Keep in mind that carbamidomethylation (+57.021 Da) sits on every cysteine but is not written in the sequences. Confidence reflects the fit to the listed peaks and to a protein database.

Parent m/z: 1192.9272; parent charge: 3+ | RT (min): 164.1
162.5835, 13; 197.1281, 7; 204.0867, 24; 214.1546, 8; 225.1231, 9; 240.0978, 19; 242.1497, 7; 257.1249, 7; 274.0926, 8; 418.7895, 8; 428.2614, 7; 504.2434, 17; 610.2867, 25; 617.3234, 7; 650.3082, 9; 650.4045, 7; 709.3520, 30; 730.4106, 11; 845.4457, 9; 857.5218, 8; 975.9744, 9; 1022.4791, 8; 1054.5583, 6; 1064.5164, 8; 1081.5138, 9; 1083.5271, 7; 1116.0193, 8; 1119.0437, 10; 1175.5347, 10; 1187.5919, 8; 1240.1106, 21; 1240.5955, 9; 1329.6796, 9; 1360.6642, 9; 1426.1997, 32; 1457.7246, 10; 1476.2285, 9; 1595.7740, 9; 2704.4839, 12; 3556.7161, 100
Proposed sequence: QLEQQVMQLLEASQHDQLQEQVQDLLNENK (confidence 90%)
Mods: none
Precursor error: +2.0 ppm
Protein: Kinectin-like isoform X1 (LOC113117091, A0A6P6R7Z4)
Neutral mass: 3575.760 Da
Stretches of unproven order: Q1-L2, E3-V6, Q8-L9, L10-E11, S13-Q14, H15-L18, E20-Q23, N27-K30
Peaks accounted for: a2+ at 214.1546, b2-NH3+ at 225.1231, b2+ at 242.1497, internal QQ at 257.1249, y4+ at 504.2434, b5-NH3+ at 610.2867, y5+ at 617.3234, b6-NH3+ at 709.3520, y6+ at 730.4106, y7+ at 845.4457, y16++ at 975.9744, y9-H2O+ at 1054.5583, y18++ at 1083.5271, y19++ at 1119.0437, y21++ at 1240.1106, y11+ at 1329.6796, y23++ at 1360.6642, y24++ at 1426.1997, y12+ at 1457.7246

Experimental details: Organism: Carassius carassius. Sample details: material: brain; extract: phosphopeptides (TiO2 enrichment). Proteins were digested with trypsin. Instrument of acquisition: Q Exactive.